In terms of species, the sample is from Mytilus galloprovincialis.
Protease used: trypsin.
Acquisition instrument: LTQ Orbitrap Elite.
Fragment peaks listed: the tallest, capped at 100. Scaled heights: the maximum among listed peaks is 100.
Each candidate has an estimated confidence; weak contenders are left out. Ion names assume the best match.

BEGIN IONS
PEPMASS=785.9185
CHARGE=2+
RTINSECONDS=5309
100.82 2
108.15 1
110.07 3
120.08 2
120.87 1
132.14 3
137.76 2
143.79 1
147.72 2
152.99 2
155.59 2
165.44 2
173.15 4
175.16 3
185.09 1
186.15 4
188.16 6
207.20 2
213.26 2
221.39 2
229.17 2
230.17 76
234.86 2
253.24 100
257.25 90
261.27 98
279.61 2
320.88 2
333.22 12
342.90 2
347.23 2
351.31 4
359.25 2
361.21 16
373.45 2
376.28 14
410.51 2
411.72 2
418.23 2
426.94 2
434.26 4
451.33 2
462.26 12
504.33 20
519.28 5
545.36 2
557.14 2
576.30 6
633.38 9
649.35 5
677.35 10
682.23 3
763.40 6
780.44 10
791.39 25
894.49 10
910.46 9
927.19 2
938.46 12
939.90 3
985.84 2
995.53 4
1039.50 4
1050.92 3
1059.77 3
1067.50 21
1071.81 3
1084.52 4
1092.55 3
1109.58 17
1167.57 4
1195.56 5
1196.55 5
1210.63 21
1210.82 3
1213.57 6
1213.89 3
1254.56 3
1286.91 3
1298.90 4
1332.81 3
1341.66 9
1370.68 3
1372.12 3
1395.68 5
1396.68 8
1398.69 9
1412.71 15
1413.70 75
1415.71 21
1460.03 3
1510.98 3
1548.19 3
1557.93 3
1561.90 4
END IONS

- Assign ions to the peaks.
  y1 +K[TMT6plex] (376.28) | y2 +Q (504.33) | y3 +E (633.38) | y4 +F (780.44) | y5 +N (894.49) | y6 +T (995.53) | y8 +GG (1109.58) | y9 +T (1210.63) | b1 +[TMT6plex]-M (361.21) | b2 +T (462.26) | b3 +G (519.28) | b4 +G (576.30) | b5 +T (677.35) | b6 +N (791.39) | b7 +F (938.46) | b8 +E (1067.50) | b9 +Q (1195.56) | y1-17 (359.25) | y8-17 (1092.55) | a1 (333.22) | a2 (434.26) | a5 (649.35) | a6 (763.40) | a7 (910.46) | a8 (1039.50) | a9 (1167.57) | imm. F (120.08) | tag ion (230.17) | b9+i (1196.55)

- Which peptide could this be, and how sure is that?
  [TMT6plex]-MTGGTNFEQK[TMT6plex]
ID confidence: 99%

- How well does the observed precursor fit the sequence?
  Calculation gives m/z 785.9186, hence an error of -0.1 ppm.

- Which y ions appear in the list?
  y1, y2, y3, y4, y5, y6, y8 and y9.

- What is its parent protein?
  Dyp-type peroxidase C-terminal domain-containing protein (MGAL_10B038734, A0A8B6GYJ9), residues 298 to 307.